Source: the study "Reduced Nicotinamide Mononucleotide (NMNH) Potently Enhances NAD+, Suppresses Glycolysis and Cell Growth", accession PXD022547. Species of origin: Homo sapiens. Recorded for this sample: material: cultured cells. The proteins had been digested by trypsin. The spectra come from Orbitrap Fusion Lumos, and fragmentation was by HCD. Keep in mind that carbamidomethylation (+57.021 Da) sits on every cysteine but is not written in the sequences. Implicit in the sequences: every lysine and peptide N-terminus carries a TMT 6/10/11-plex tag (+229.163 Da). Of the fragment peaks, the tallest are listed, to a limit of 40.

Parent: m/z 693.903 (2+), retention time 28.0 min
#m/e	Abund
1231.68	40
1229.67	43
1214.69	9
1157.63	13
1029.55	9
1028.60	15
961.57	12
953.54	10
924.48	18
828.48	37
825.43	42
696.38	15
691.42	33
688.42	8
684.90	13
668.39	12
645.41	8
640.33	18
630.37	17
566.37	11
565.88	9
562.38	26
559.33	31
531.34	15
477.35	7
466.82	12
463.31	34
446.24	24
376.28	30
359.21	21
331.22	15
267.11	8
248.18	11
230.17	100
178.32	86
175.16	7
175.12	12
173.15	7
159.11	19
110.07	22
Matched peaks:
- y1, 376.28
- y2, 463.31
- y3, 562.38
- y4, 691.42
- y5, 828.48
- y7, 1028.60
- b1, 359.21
- b2, 446.24
- b3, 559.33
- b4, 696.38
- b5, 825.43
- a1, 331.22
- a4, 668.39
- prec-H2O++, 684.90
- internal HE, 267.11
- immonium H, 110.07
- cleaved tag, 230.17
Candidate: ESLHEVSK, probability 0.99
PTMs: only the fixed ones; Chemical formula: C55[13C]8H105N13[15N]2O19; Calculated monoisotopic mass: 1385.7920 Da; Backbone bonds with an ion: 7 of 7; From protein: Mitochondrial import inner membrane translocase subunit TIM44 (TIMM44, O43615); Species: Homo sapiens; Observed mass: 1385.791 Da